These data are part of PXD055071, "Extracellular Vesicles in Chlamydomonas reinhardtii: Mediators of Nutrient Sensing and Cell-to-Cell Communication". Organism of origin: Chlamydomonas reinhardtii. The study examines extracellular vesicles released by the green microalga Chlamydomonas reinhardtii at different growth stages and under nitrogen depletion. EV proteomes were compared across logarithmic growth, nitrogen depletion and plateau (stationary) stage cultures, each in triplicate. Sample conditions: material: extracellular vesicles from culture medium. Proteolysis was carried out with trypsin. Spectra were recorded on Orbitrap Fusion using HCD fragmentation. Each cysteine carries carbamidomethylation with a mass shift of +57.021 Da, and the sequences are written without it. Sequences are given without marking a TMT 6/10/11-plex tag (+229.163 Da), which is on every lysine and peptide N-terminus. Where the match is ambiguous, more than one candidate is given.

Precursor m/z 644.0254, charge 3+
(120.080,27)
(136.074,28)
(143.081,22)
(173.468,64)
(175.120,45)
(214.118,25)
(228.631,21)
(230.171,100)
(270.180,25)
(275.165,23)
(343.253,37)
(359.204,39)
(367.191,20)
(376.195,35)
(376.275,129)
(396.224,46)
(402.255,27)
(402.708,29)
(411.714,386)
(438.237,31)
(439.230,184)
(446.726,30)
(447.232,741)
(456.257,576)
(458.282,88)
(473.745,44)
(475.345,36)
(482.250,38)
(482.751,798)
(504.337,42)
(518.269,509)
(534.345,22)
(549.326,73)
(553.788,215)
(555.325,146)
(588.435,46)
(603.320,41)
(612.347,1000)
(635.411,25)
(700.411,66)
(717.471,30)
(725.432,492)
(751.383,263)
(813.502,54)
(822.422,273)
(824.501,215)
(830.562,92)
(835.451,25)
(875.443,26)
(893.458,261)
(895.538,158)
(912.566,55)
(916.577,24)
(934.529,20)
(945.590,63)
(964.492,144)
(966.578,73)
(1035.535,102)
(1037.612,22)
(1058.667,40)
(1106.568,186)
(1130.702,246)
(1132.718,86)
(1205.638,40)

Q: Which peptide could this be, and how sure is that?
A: TAFSDAAAAAVLGVPPSR, probability 99%

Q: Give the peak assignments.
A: 120.080: immonium F, 143.081: internal AA, 175.120: y1, 214.118: internal AAA, 228.631: y4(2+), 230.171: intact tag, 270.180: internal VLG, 359.204: y3, 402.255: b2, 439.230: y4-NH3, 456.257: y4, 549.326: b3, 555.325: y5, 612.347: y6, 725.432: y7, 751.383: b5, 822.422: b6, 824.501: y8, 875.443: b7-H2O, 893.458: b7, 895.538: y9, 964.492: b8, 966.578: y10, 1035.535: b9, 1037.612: y11, 1106.568: b10, 1205.638: b11

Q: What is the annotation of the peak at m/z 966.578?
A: m/z 966.578 is due to y10, that is, the last 10 residues (AAVLGVPPSR), charge 1+.

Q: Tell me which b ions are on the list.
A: b2, b3, b5, b6, b7, b8, b9, b10 and b11.